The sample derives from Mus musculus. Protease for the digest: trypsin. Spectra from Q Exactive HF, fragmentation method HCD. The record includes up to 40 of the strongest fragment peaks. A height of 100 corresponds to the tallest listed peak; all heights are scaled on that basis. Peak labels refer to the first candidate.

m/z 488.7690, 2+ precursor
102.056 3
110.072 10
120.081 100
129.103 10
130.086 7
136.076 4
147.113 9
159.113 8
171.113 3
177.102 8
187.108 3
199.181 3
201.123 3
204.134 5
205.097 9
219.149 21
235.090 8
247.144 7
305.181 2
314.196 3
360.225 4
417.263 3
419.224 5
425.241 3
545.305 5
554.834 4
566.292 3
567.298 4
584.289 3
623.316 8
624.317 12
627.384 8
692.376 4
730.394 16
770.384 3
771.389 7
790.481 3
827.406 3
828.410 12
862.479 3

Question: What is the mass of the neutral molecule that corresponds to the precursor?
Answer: First m/z − 1.00728, then × 2: 975.523 Da.

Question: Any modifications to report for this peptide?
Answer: No modification to report.

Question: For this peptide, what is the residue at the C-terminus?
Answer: Lysine, written K.

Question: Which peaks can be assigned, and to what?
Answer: y_1 at 147.113, y_3 at 360.225, y_6 at 627.384, y_6²⁺ at 314.196, y_7 at 730.394, b_2 at 247.144, y_1-H2O at 129.103, y_1-NH3 at 130.086, a_2 at 219.149, int. GI at 171.113, F immonium at 120.081

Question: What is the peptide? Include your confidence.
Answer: FVCPGINVK - 0.99
Likely interfering peptide: FGFGFGGTGK [z=2] - y_2 at 204.134, b_2 at 205.097, y_3 at 305.181, y_5 at 419.224, y_6 at 566.292, y_7 at 623.316, y_8 at 770.384, y_9 at 827.406